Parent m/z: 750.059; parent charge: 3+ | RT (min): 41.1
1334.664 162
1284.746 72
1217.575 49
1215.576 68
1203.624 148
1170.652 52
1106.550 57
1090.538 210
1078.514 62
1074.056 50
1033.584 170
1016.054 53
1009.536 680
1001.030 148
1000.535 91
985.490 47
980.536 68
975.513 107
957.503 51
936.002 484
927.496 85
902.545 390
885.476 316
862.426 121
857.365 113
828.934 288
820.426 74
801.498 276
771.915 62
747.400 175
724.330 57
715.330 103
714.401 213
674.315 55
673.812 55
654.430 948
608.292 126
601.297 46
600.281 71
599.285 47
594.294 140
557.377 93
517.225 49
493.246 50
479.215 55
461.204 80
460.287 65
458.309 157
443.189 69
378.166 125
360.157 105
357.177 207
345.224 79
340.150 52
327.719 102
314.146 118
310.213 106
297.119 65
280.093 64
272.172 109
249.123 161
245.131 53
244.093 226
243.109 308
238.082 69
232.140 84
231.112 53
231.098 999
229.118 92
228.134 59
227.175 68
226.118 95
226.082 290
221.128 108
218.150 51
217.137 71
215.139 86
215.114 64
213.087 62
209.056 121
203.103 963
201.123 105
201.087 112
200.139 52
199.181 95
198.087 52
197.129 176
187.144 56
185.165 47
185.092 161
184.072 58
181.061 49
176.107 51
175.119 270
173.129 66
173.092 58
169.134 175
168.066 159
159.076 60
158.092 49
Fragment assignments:
158.092 y1-NH3
169.134 internal PV-CO
175.119 y1
187.144 internal TL-CO
197.129 internal PV
199.181 internal LL-CO
200.139 internal LN-CO
203.103 a2
213.087 b2-H2O
215.114 y2-NH3
215.139 internal TL
221.128 internal FT-CO
227.175 internal LL
228.134 internal LN
231.098 b2
231.112 internal FT-H2O
232.140 y2
245.131 internal FP
249.123 internal FT
310.213 internal PVL
327.719 y6++
345.224 y3
360.157 b3-H2O
378.166 b3
458.309 y4
461.204 b4-H2O
479.215 b4
517.225 internal HMTF
557.377 y5
599.285 b10-H2O++
608.292 b10++
654.430 y6
673.812 b11++
674.315 b11++ 13C
714.401 y12++
715.330 b12-H2O++
724.330 b12++
771.915 y13++
801.498 y7
820.426 y14-NH3++
828.934 y14++
885.476 y15++
902.545 y8
927.496 y16-NH3++
936.002 y16++
1000.535 y17-H2O++
1001.030 y17-NH3++
1009.536 y17++
1033.584 y9
1074.056 y18++
1078.514 b9
1170.652 y10
1215.576 b10
Proposed peptide: TEFTLNDRTHMTFPVLLGR (prob. 99%)
Mods: none | Chemical formula: C100H158N28O29S | Explained intensity: 66% | Bond coverage: 17 of 18 | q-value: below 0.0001 | Protein match: Lipoprotein (VSAL_II0788, B6ES57) | Species: Aliivibrio salmonicida | Observed mass: 2247.155 Da | Stretches of unproven order: R8-T9
Another precursor seems to contribute: NQAEIDQIMIDLDGTENKAK (3+), giving y2 218.150, b2 243.109, b3 314.146, b4 443.189, y4 460.287, y7 747.400, y8 862.426, y9 975.513, y10 1090.538, y11 1203.624, y12 1334.664

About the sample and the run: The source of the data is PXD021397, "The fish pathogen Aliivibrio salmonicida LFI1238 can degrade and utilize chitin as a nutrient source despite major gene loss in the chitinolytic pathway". The biological material was derived from Aliivibrio salmonicida LFI1238. Sample details: strain: LFI1238; medium: minimal medium with 1% beta-chitin as sole carbon source; time: mid-exponential phase. Cleaved with trypsin. Instrument: Q Exactive, HCD.